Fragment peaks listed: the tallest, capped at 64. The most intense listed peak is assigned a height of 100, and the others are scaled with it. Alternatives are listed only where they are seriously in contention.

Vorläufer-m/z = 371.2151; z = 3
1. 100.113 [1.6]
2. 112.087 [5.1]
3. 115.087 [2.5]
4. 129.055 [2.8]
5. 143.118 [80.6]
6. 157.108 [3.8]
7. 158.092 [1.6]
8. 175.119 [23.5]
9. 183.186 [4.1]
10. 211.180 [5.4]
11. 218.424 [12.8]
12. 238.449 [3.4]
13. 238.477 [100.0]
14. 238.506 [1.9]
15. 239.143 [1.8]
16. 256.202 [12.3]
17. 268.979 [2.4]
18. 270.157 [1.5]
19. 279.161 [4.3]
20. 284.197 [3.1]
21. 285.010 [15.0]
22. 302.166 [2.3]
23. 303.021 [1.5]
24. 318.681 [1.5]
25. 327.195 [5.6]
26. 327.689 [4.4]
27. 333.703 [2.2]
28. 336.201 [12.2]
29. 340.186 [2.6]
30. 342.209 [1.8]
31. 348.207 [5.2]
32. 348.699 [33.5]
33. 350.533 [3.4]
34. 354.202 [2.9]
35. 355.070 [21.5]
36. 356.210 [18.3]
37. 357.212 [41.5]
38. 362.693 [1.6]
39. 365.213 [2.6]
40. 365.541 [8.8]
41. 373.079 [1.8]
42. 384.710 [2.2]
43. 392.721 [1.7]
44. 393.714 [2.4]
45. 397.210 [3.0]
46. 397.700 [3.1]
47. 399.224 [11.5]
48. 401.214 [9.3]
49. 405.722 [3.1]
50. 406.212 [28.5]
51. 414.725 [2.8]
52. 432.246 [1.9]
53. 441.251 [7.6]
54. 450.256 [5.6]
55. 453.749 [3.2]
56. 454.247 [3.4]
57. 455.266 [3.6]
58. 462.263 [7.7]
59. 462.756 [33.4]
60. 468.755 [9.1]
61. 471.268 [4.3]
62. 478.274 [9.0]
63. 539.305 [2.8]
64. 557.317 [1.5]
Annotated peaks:
- y1, 175.119
- y3, 401.214
- y4, 557.317
- y4^2, 279.161
- y5^2, 357.212
- y5^3, 238.477
- y6^2, 414.725
- y7^2, 471.268
- b2, 284.197
- b3, 399.224
- y1-H2O, 157.108
- y1-NH3, 158.092
- y4-H2O, 539.305
- y4-H2O^2, 270.157
- y5-H2O^2, 348.207
- y5-NH3^2, 348.699
- y6-H2O^2, 405.722
- y6-NH3^2, 406.212
- y7-H2O^2, 462.263
- y7-NH3^2, 462.756
- a1, 143.118
- a2, 256.202
- precursor-H2O^3, 365.213
- precursor-NH3^3, 365.541
- Imm-R-NH3, 112.087
Best candidate: [+57.0215]-IIDRRPER
Match confidence: probable
Chemical formula: C46H82N18O14; Matched intensity: 69%; Bond coverage: 6 of 7; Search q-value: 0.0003; Organism: Homo sapiens; Neutral mass: 1110.623 Da

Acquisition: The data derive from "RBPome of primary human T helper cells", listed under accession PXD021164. Species: Homo sapiens. Conditions of this sample: material: CD4+ T helper cells (TH0 culture); treatment: UV crosslinking; extract: oligo-dT RNA interactome capture eluate, RNase treated. Cleavage enzyme: trypsin. Setup: Q Exactive HF, HCD.